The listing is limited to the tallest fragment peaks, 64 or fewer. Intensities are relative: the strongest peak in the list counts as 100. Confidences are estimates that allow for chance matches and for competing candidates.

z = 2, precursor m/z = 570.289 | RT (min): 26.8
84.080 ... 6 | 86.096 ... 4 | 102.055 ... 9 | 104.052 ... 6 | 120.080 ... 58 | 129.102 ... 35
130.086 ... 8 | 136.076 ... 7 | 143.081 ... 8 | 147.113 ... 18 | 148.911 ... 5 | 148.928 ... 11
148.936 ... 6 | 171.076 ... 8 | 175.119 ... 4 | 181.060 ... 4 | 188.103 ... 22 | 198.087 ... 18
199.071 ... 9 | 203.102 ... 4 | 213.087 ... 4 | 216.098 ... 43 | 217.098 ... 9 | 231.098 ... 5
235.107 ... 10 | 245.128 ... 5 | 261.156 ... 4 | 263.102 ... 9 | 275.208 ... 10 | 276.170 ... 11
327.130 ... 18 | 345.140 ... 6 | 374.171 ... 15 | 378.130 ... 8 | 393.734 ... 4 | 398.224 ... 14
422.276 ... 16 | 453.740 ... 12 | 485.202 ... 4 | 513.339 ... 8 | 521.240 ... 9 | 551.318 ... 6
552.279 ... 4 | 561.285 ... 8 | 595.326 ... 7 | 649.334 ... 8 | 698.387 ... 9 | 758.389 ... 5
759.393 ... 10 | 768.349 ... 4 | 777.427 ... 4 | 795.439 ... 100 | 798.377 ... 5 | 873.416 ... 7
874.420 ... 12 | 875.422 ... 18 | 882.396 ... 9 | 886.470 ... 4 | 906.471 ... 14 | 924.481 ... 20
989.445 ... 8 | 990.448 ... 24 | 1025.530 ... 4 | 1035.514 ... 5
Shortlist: {"NTEPFEFKK": "high"}
Modified residues: none
Molecular formula: C53H78N12O16
Calculated monoisotopic mass: 1138.5659 Da
Neutral mass: 1138.563 Da
Cleavage: one end was not made by the enzyme
Peak identities: 84.080 imm K-NH3; 102.055 imm E; 120.080 imm F; 129.102 y1-H2O+; 130.086 y1-NH3+; 147.113 y1+; 188.103 a2+; 198.087 b2-H2O+; 199.071 b2-NH3+; 203.102 internal-TE-CO; 213.087 internal-TE-H2O; 216.098 b2+; 231.098 internal-TE; 245.128 internal-PF; 275.208 y2+; 276.170 internal-FK; 327.130 b3-H2O+; 345.140 b3+; 374.171 internal-EPF; 398.224 y6++; 422.276 y3+; 453.740 y7-H2O++; 521.240 internal-PFEF; 551.318 y4+; 552.279 internal-FEFK; 561.285 parent-H2O++; 649.334 internal-PFEFK; 698.387 y5+; 777.427 y6-H2O+; 795.439 y6+; 906.471 y7-H2O+; 924.481 y7+; 1025.530 y8+

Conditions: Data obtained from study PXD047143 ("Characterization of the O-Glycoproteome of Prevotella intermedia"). Taxonomy: Prevotella intermedia ATCC 25611 = DSM 20706. The sample: strain: ATCC 25611. Peptides were produced with trypsin as the protease. The spectra were recorded on Orbitrap Fusion Lumos.